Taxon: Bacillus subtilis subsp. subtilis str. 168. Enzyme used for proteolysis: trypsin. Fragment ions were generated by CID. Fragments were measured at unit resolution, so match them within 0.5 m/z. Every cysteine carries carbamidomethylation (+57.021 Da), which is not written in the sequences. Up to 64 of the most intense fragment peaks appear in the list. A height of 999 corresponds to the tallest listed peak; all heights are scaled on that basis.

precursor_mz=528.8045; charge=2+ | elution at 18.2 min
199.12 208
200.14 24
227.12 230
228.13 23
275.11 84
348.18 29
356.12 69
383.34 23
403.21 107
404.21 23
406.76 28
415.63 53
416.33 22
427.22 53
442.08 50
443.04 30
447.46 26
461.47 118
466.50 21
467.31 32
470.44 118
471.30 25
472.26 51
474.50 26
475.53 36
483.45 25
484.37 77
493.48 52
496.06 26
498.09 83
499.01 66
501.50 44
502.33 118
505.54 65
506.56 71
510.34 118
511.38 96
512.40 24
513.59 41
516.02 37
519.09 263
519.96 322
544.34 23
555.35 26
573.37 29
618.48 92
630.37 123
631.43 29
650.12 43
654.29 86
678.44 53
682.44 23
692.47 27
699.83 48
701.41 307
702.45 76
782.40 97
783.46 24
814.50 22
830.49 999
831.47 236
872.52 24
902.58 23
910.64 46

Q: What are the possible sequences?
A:
  LIEAQVQGAK, probability 0.99

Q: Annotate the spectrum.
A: [(199.12, "a2"), (227.12, "b2"), (275.11, "y3"), (356.12, "b3"), (403.21, "y4"), (404.21, "y4 isotope"), (427.22, "b4"), (472.26, "y9^2+"), (502.33, "y5"), (519.96, "prec-H2O^2+"), (555.35, "b5"), (630.37, "y6"), (631.43, "y6 isotope"), (654.29, "b6"), (701.41, "y7"), (702.45, "y7 isotope"), (782.40, "b7"), (783.46, "b7 isotope"), (830.49, "y8"), (831.47, "y8 isotope")]

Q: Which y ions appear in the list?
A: y3, y4, y5, y6, y7, y8 and y9.

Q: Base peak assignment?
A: Assignment for m/z 830.49: y8, i.e. the last 8 residues (EAQVQGAK), charge 1+.